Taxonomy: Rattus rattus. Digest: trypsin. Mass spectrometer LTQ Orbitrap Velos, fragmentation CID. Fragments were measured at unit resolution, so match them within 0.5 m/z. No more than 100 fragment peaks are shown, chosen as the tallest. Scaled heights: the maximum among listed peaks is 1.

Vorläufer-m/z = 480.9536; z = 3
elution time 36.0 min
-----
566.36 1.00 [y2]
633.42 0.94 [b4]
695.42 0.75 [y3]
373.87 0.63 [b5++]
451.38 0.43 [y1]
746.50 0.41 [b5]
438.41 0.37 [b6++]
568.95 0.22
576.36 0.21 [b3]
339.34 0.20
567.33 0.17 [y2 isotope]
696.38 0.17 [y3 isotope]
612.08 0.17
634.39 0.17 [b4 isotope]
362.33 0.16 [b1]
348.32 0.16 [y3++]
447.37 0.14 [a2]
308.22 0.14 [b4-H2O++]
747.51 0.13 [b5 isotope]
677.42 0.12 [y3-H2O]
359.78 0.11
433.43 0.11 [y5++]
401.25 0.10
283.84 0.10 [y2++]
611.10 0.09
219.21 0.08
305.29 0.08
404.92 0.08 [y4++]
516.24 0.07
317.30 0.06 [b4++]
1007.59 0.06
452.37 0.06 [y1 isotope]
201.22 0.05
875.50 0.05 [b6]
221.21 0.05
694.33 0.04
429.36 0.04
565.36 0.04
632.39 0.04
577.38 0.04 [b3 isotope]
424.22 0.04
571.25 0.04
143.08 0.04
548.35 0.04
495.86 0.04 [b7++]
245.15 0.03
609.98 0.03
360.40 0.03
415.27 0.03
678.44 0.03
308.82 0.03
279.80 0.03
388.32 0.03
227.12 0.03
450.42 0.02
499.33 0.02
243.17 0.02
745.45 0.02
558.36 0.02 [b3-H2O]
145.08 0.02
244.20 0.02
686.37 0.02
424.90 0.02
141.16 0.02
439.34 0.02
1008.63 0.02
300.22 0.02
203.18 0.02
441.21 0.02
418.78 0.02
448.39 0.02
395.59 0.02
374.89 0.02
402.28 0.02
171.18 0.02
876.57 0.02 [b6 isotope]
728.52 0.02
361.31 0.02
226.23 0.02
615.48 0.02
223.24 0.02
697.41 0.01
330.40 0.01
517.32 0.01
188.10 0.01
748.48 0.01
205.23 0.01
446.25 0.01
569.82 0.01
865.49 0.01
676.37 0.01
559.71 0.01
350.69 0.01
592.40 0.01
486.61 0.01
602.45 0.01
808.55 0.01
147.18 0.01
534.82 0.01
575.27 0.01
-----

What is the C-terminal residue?
Lysine, i.e. K.

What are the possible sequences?
1. [iTRAQ8plex]-GITGIEDK[iTRAQ8plex]: 0.99